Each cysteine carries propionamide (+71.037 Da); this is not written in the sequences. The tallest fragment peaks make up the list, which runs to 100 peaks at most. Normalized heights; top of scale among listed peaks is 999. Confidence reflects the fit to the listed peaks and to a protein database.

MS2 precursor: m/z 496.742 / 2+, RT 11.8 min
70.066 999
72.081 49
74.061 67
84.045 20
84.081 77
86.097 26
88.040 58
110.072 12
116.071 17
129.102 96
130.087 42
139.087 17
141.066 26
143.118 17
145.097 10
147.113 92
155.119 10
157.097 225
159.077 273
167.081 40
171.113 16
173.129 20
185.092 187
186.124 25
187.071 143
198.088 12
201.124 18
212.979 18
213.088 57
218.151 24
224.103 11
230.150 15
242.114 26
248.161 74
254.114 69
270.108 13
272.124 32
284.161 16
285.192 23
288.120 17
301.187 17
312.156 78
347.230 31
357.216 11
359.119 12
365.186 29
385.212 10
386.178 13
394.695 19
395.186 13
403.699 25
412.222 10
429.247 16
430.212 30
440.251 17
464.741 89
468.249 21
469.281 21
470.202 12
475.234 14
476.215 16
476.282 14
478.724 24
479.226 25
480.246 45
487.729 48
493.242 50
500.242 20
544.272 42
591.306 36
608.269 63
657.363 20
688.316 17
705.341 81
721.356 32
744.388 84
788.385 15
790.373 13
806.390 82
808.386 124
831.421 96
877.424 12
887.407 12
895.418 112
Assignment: PSSLDQM(ox)AK
Assignment confidence: confident, 99%
PTMs: oxidation on M7
Chemical formula: C40H69N11O16S
Theoretical neutral mass: 991.4644 Da
Intensity explained: 63%
Cleavages seen: 8 of 8
Protein: Trifunctional enzyme subunit beta, mitochondrial (HADHB, O46629)
Protein positions: 284-292
Neutral mass: 991.469 Da
Order not shown by the fragments: none
Annotation:
70.066 → P immonium
157.097 → a2
185.092 → b2
808.386 → y7
895.418 → y8
129.102 → y1-H2O
831.421 → y8-CH4SO
147.113 → y1
464.741 → parent-CH4SO^2+
744.388 → y7-CH4SO
84.081 → K-NH3 immonium
254.114 → b3-H2O
608.269 → y5
88.040 → D immonium
493.242 → y4
487.729 → parent-H2O^2+
544.272 → y5-CH4SO
130.087 → y1-NH3
167.081 → b2-H2O
272.124 → b3
721.356 → y6
365.186 → y3
86.097 → L/I immonium
218.151 → y2
84.045 → Q-NH3 immonium
500.242 → b5
201.124 → y2-NH3
301.187 → y3-CH4SO
429.247 → y4-CH4SO
476.215 → y4-NH3
475.234 → y4-H2O
790.373 → y7-H2O
357.216 → a4
385.212 → b4

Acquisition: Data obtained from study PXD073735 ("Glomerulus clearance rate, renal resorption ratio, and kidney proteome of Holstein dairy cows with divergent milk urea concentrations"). Source species: Bos taurus. Sample conditions: strain: German Holstein; material: kidney cortex and medulla; medium: total mixed ration, 15% crude protein. Peptides were generated by digestion with trypsin. Spectra from Q Exactive HF.